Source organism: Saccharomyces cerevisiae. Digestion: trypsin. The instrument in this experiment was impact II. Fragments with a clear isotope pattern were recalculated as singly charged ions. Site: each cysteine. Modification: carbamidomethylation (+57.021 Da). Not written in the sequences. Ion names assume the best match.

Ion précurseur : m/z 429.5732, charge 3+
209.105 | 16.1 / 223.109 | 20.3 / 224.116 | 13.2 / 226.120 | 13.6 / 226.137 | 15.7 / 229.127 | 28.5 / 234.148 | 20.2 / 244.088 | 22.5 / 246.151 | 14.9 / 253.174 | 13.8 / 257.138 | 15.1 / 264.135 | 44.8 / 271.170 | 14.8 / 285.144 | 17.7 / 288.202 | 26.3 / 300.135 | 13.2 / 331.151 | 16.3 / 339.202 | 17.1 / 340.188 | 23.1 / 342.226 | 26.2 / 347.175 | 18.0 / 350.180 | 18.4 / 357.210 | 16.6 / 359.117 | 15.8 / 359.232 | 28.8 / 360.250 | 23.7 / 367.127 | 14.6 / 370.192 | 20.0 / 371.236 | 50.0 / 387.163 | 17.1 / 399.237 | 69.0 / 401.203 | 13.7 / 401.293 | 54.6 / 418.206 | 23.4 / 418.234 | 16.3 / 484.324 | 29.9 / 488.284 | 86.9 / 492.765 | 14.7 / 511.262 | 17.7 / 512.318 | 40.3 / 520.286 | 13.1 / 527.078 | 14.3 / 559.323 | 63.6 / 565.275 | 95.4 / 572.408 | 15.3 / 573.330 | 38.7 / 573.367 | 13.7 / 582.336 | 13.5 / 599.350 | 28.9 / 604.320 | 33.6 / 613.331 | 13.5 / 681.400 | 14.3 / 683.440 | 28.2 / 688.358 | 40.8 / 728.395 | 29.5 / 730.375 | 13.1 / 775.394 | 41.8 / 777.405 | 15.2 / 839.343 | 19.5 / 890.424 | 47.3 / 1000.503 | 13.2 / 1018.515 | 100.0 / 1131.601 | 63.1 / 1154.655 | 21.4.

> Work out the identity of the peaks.
488.28 -> y4; 559.32 -> y5; 688.36 -> y6; 775.39 -> y7; 399.24 -> b3; 512.32 -> b4; 599.35 -> b5; 728.40 -> b6; 229.13 -> y2-17; 492.77 -> y9-17^2+; 582.34 -> b5-17; 371.24 -> a3; 484.32 -> a4; 401.20 -> LSEA internal

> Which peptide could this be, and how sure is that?
RELLSEAEIAR (firm)

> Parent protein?
Small ribosomal subunit protein bS21m (MRP21, P38175), residues 80 to 90.

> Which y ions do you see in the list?
y4, y5, y6 and y7.

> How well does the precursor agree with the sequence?
By calculation the m/z is 429.5736, which means an error of -1.0 ppm.